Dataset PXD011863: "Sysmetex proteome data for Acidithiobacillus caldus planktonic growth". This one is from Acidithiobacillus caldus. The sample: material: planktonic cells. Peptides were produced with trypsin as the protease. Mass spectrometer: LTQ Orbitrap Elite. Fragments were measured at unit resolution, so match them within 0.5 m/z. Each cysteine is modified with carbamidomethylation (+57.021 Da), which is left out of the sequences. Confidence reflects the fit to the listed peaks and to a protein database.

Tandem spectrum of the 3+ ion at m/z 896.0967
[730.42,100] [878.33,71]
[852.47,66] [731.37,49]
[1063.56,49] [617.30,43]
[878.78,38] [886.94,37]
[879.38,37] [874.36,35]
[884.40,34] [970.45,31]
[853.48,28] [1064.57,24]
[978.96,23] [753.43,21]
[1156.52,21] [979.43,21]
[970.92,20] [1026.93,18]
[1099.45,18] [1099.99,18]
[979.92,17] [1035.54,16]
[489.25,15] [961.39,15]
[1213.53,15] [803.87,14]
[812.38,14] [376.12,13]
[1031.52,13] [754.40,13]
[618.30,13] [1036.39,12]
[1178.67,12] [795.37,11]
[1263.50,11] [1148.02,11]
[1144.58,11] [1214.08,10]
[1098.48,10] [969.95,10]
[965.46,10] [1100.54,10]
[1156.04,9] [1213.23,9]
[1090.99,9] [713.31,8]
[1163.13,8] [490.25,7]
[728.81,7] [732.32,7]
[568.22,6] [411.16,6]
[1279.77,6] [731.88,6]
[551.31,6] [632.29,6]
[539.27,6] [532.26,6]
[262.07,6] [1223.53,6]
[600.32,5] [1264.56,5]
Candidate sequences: {"FNTQATNRNTDGSTDYGILQINSR": "90%"}
Calculated monoisotopic mass: 2685.2743 Da
Precursor mass error: -2.2 ppm
Intensity explained: 40%
Bond coverage: 9 of 23
Protein: Lysozyme C (LYZ, P00698)
Cleavage: one end was not made by the enzyme
Stretches of unproven order: F1-Q4, A5-D11, G12-S13, Y16-I18, N22-R24
Ion assignments:
376.12 y3
489.25 y4
532.26 y9(2+)
600.32 y5-17
617.30 y5
618.30 y5 M+1
632.29 b11(2+)
713.31 y6-17
730.42 y6
731.37 y6 M+1
812.38 b15(2+)
969.95 b18-18(2+)
978.96 b18(2+)
1035.54 b19(2+)
1063.56 y9
1064.57 y9 M+1
1098.48 y20(2+)
1099.45 b20(2+)
1156.52 b21(2+)
1178.67 y10
1213.23 y22(2+) or b22(2+)
1263.50 b11
1264.56 b11 M+1
1279.77 y11